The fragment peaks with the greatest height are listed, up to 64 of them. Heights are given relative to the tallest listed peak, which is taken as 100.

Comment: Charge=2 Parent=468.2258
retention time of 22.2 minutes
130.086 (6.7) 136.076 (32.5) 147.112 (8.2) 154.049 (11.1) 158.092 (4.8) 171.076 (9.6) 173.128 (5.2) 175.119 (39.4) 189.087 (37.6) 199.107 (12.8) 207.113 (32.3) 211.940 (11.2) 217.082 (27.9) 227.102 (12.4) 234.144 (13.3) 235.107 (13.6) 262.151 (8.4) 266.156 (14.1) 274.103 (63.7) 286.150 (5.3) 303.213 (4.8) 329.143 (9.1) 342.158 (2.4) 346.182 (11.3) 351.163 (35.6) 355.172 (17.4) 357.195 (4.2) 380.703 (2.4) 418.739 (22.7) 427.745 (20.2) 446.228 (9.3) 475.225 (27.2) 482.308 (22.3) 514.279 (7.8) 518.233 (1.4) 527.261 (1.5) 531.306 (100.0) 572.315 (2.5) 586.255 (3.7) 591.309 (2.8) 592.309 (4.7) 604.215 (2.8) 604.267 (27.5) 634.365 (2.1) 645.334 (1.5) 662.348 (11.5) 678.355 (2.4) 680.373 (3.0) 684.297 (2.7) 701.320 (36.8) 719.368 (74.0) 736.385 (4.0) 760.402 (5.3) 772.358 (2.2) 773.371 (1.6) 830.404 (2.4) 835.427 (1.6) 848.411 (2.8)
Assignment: SEGMPMKR
Est. probability: 0.99
Also possible: -
Elemental formula: C37H66N12O12S2; Monoisotopic mass: 934.4365 Da; Explained intensity: 46%; Observed mass: 934.437 Da; Residues the ladder does not order: P5-M6
Assigned peaks:
531.306: y(4)
719.368: y(6)
274.103: b(3)
175.119: y(1)
189.087: a(2)
217.082: b(2)
266.156: y(4)++
662.348: y(5)
514.279: y(4)-NH3
158.092: y(1)-NH3
303.213: y(2)
357.195: internal-PMK
848.411: y(7)
830.404: y(7)-H2O
Likely also present: YAPEEGNR/2 at m/z 468.21, with b(2) 235.107, y(3) 346.182, y(4) 475.225, y(5) 604.267, y(6) 701.320, y(7) 772.358

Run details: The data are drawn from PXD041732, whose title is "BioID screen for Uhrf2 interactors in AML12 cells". The specimen is from Mus musculus. The sample: strain: AML12; material: hepatocyte cell line cells; genotype: doxycycline-inducible Uhrf2-BioID; treatment: doxycycline + MG-132; dose: doxycycline 10 ug/ml, MG-132 5 uM; medium: DMEM, 10% FBS, 1% penicillin/streptomycin, 50 uM biotin; extract: streptavidin pull-down of biotinylated proteins. The proteins had been digested by trypsin. These spectra were measured on Q Exactive HF.